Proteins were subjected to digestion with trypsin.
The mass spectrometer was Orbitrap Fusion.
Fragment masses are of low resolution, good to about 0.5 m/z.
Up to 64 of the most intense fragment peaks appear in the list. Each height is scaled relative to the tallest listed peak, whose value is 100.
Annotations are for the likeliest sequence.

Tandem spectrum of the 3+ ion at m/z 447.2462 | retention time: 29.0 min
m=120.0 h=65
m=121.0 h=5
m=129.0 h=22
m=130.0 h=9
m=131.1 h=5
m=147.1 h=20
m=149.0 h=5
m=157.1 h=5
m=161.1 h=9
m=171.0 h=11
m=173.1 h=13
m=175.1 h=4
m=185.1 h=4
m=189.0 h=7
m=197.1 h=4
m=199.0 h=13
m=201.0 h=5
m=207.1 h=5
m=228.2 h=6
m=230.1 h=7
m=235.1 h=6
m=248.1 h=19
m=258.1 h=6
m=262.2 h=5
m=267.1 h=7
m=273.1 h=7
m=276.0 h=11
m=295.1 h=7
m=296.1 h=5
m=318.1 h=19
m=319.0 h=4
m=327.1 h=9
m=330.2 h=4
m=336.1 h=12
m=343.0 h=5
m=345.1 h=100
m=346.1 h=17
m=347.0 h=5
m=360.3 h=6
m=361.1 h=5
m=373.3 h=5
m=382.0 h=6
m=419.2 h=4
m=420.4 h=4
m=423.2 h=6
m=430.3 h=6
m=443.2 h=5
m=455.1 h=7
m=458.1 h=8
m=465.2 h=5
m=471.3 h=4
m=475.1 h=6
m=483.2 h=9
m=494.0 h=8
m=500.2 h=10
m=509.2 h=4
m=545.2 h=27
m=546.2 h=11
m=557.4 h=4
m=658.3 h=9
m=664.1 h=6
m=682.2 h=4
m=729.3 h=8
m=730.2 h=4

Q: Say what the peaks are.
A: y1 +K (147.1), y2 +T (248.1), y3 +P (345.1), y3²⁺ (173.1), y4 +I (458.1), y5 +S (545.2), y6 +L (658.3), y7 +A (729.3), b2 +TS (189.0), b3 +F (336.1), b4 +F (483.2), b6 +QA (682.2), y1-H2O (129.0), y3-H2O (327.1), b2-H2O (171.0), b3-H2O (318.1), b4-H2O (465.2), a2 (161.1), immonium F (120.0), y5 M+1 (546.2), y7 M+1 (730.2)

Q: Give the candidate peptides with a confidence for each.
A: TSFFQALSIPTK (confidence 0.99)

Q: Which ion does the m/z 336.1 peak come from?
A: The identity of the m/z 336.1 peak is b3: the first 3 residues (TSF), charge 1+.